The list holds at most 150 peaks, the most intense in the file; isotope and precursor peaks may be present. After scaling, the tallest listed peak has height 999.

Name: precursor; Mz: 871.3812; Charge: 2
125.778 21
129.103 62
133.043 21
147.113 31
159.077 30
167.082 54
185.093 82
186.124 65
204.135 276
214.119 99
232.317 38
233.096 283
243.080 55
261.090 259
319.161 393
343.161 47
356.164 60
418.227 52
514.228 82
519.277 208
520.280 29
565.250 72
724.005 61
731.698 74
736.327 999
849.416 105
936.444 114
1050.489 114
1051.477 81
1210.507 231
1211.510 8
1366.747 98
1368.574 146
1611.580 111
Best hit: EMLGTC[Carbamidomethyl]NSIGC[Carbamidomethyl]TVDGK [confident]
Theoretical neutral mass: 1740.7481 Da; Bonds covered: 12 of 15; Organism: Plasmodium falciparum; Precursor neutral mass: 1740.748 Da
Annotation:
736.327 → y7
319.161 → y3
233.096 → a2
204.135 → y2
261.090 → b2
1210.507 → y11
519.277 → y5
1368.574 → y13
936.444 → y9
1050.489 → y10
849.416 → y8
514.228 → b5-H2O
186.124 → y2-H2O
129.103 → y1-H2O
356.164 → b3-H2O
243.080 → b2-H2O
418.227 → y4
147.113 → y1
159.077 → int. GT
520.280 → y5 isotope
133.043 → imm C(cam)
1211.510 → y11 isotope

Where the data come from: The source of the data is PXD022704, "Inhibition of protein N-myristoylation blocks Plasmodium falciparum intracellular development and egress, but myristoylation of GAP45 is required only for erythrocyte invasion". The sample was prepared from Plasmodium falciparum 3D7. Conditions of this sample: strain: 3D7; material: schizont-stage parasites (saponin-lysed infected erythrocytes); treatment: vehicle (DMSO); time: 11 hours labelling, 34 to 45 hours post-invasion; medium: RPMI 1640 with Albumax II; extract: YnMyr-labelled proteins, neutravidin enriched. Digestion protease: trypsin. Acquired on Q Exactive.